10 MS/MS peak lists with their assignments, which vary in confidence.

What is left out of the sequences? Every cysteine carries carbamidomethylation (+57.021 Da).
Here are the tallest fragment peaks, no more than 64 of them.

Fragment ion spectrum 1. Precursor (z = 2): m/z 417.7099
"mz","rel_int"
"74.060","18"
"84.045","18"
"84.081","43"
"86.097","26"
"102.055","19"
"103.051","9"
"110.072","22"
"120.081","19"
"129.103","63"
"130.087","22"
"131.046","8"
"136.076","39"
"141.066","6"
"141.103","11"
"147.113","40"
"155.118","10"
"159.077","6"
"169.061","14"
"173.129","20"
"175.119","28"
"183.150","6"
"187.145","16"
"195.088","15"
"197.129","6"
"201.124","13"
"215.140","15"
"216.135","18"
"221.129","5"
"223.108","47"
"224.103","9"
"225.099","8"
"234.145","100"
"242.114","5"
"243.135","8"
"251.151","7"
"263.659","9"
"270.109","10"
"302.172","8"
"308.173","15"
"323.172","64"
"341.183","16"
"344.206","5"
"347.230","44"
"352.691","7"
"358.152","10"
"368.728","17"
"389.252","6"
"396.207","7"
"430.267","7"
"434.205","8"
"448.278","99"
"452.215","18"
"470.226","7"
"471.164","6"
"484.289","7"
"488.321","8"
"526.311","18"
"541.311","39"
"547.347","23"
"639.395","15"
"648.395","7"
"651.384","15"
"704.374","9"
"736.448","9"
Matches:
1. [Acetyl]-SYGHLSK picked at isotope +1 (confidence 90%)
Molecular formula: C37H56N10O12 | Backbone bonds with an ion: 6 of 6
Peak annotations:
  84.08 immonium K-NH3
  86.10 immonium L/I
  102.06 a1
  110.07 immonium H
  129.10 y1-H2O
  130.09 y1-NH3
  136.08 immonium Y
  147.11 y1
  216.14 y2-H2O
  234.15 y2
  308.17 GHL internal
  347.23 y3
  352.69 y6 2+
  358.15 YGH internal
  484.29 y4
  541.31 y5
  704.37 y6

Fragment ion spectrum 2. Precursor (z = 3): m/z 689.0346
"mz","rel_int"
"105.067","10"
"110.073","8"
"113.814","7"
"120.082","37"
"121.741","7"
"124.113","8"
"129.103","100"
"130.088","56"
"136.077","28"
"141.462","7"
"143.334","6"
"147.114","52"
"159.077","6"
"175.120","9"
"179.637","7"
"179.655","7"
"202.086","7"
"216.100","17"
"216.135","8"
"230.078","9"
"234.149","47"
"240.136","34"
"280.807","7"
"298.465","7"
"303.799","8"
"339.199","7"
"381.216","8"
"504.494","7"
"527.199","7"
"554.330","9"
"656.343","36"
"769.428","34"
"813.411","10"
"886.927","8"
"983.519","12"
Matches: no reliable match

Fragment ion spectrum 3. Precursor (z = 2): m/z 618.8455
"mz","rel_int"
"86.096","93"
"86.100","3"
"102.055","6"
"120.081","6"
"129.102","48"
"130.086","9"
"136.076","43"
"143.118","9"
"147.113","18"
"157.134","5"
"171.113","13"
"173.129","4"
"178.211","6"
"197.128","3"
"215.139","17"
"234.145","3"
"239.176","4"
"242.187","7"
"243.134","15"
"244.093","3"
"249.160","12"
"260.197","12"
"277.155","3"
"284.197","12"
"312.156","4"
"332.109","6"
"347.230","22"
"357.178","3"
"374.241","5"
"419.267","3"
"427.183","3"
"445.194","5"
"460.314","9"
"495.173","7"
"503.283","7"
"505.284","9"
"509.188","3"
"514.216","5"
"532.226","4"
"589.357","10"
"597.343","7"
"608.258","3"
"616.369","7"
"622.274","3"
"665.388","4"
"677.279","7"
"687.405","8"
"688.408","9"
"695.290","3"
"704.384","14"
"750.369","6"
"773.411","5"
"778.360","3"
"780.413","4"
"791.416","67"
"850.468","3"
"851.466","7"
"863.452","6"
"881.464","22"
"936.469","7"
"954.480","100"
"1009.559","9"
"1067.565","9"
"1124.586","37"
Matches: no reliable match

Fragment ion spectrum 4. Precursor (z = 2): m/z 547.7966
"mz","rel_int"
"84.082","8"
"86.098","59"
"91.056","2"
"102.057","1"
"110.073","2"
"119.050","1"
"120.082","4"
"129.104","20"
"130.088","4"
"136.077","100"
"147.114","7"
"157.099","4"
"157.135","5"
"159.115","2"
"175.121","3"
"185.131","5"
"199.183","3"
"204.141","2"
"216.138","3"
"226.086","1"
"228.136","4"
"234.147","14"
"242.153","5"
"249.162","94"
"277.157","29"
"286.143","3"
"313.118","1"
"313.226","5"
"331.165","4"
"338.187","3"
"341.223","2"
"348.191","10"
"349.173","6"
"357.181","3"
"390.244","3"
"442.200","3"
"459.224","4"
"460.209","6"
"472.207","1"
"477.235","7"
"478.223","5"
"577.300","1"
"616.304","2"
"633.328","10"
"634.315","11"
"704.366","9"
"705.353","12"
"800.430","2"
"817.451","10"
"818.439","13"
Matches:
1. YLIQLN[Deamidated]SDK (confidence 90%)
2. YLIQ[Deamidated]LNSDK (confidence 10%)
These differ only in where the modification sits.
Molecular formula: C49H79N11O17 | Backbone bonds with an ion: 5 of 8
Peak annotations (best match):
  84.08 immonium K-NH3
  86.10 immonium L/I
  129.10 y1-H2O
  130.09 y1-NH3
  136.08 immonium Y
  147.11 y1
  242.15 IQ internal
  249.16 a2
  277.16 b2
  331.17 y3-H2O
  349.17 y3
  357.18 QLN[Deamidated] internal
  390.24 b3
  577.30 y5
  705.35 y6
  800.43 y7-H2O
  818.44 y7

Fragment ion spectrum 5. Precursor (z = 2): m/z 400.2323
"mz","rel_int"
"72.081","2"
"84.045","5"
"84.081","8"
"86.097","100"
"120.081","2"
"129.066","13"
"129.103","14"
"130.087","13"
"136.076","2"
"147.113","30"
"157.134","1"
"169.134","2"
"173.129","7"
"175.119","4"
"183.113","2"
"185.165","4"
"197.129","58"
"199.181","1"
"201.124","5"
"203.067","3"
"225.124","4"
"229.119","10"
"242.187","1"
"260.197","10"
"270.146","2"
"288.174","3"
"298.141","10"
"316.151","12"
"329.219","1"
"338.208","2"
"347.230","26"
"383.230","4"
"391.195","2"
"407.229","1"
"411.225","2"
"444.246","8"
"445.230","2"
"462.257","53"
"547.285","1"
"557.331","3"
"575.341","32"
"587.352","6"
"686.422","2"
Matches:
1. [Gln->pyro-Glu]-QLLN[Deamidated]SLK (confidence 99%)
Molecular formula: C36H62N8O12 | Backbone bonds with an ion: 5 of 6
Peak annotations:
  84.05 a1
  84.08 immonium K-NH3
  86.10 immonium L/I
  129.10 y1-H2O
  130.09 y1-NH3
  147.11 y1
  173.13 SL-CO internal
  183.11 SL-H2O internal
  197.13 a2
  201.12 SL internal
  203.07 N[Deamidated]S internal
  225.12 b2
  229.12 LN[Deamidated] internal
  242.19 y2-H2O
  260.20 y2
  288.17 y5 2+
  298.14 LN[Deamidated]S-H2O internal
  316.15 LN[Deamidated]S internal
  329.22 y3-H2O
  338.21 b3
  347.23 y3
  444.25 y4-H2O
  445.23 y4-NH3
  462.26 y4
  557.33 y5-H2O
  575.34 y5

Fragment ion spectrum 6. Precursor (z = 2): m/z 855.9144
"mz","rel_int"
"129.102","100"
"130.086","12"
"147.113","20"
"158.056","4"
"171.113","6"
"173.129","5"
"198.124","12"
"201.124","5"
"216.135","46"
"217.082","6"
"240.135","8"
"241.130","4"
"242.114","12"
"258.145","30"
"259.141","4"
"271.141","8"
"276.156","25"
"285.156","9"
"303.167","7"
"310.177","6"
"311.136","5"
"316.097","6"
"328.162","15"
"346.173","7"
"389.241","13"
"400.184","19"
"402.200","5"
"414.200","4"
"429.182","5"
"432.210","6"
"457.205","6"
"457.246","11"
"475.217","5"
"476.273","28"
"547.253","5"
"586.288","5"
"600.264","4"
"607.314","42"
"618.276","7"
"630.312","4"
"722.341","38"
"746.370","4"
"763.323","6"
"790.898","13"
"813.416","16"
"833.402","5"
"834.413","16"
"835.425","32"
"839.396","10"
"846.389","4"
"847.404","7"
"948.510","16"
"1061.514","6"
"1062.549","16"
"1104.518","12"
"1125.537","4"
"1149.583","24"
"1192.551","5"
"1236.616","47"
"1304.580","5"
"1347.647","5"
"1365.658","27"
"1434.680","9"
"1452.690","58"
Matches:
1. [Acetyl]-SKSESSNLLDMSIEK picked at isotope +1 (confidence 90%)
Molecular formula: C70H120N18O29S | Backbone bonds with an ion: 14 of 14
Peak annotations:
  129.10 y1-H2O
  130.09 y1-NH3
  147.11 y1
  173.13 SI-CO internal
  198.12 KS-H2O internal
  201.12 SI internal
  216.14 KS internal
  217.08 SE internal
  240.14 b2-H2O
  258.15 b2
  276.16 y2
  389.24 y3
  402.20 SSNL internal
  432.21 KSES internal
  476.27 y4
  607.31 y5
  722.34 y6
  790.90 y14 2+
  835.43 y7
  948.51 y8
  1062.55 y9
  1149.58 y10
  1236.62 y11
  1304.58 b12-NH3
  1347.65 y12-H2O
  1365.66 y12
  1434.68 b13
  1452.69 y13

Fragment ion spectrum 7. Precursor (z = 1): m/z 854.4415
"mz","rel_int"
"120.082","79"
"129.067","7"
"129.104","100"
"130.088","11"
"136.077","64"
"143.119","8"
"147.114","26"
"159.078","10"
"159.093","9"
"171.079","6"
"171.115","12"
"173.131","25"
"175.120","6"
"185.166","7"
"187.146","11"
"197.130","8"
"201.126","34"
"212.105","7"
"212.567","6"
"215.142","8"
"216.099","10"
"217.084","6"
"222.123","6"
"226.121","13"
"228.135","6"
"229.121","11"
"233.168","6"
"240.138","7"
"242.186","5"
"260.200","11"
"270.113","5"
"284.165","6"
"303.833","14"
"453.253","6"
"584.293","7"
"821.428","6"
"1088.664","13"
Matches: not identified

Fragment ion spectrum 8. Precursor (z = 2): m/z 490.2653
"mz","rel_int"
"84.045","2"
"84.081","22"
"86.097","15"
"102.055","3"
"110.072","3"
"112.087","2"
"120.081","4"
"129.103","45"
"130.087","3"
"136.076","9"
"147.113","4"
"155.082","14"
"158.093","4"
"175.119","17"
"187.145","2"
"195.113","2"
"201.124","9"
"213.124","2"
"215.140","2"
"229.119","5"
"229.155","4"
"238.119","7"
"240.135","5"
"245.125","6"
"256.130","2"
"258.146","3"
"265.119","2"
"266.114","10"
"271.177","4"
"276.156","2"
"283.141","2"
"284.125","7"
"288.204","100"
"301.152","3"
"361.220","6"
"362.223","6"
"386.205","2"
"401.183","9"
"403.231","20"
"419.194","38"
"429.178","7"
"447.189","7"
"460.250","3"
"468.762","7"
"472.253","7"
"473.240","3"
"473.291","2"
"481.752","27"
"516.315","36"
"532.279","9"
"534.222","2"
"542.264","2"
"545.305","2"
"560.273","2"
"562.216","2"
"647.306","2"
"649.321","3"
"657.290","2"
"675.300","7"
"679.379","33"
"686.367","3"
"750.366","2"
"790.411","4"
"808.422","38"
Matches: no peptide assigned

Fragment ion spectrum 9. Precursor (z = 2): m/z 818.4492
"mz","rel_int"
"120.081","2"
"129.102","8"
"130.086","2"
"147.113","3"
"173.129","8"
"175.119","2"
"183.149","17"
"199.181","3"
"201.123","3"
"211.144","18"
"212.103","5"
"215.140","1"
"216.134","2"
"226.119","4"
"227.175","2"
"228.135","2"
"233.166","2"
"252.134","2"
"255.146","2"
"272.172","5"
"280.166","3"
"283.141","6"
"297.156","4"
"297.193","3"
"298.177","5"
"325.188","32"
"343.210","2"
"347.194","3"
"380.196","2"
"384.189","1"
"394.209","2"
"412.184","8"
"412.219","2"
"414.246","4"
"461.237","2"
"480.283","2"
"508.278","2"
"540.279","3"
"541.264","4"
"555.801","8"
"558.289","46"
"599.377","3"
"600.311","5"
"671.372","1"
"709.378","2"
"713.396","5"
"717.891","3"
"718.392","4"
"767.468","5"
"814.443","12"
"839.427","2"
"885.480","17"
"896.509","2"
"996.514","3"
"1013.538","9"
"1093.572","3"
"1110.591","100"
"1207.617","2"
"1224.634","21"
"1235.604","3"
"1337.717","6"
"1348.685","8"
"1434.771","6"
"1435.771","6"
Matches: unidentified

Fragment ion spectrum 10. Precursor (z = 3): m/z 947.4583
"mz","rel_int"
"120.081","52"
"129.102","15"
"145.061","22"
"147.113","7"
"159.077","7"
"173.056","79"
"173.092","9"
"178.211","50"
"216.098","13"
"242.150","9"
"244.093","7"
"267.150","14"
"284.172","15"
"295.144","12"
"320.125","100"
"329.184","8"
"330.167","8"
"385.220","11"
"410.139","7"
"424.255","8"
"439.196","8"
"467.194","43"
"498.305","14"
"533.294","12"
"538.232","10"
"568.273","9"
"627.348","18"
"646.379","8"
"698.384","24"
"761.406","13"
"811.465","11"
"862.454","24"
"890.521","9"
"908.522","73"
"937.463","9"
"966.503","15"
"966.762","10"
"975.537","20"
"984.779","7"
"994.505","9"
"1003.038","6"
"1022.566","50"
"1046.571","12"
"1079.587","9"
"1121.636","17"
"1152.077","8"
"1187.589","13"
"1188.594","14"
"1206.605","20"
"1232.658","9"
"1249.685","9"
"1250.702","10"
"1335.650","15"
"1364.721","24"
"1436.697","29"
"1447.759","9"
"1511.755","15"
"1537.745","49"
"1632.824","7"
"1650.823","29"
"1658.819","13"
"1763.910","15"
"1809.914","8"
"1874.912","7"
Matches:
1. [Acetyl]-EFFATSQLSQFM[Oxidation]DQVNPLAELTHK picked at isotope +1 (confidence 99%)
Molecular formula: C127H191N31O41S | Backbone bonds with an ion: 17 of 23
Peak annotations:
  120.08 immonium F
  129.10 y1-H2O
  147.11 y1
  284.17 y2
  329.18 SQL internal
  385.22 y3
  410.14 FM[Oxidation]D internal
  424.26 VNPL internal
  498.31 y4
  627.35 y5
  698.38 y6
  811.47 y7
  890.52 y8-H2O
  908.52 y8
  937.46 y16 2+
  1022.57 y9
  1121.64 y10
  1152.08 y20 2+
  1187.59 y21 2+
  1232.66 y11-NH3
  1249.69 y11
  1250.70 y11 isotope
  1364.72 y12
  1447.76 y13-CH4SO
  1511.76 y13
  1658.82 y14
  1809.91 y16-CH4SO

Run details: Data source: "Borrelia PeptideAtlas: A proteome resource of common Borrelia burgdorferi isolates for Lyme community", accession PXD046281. The sample under study is from Borreliella burgdorferi.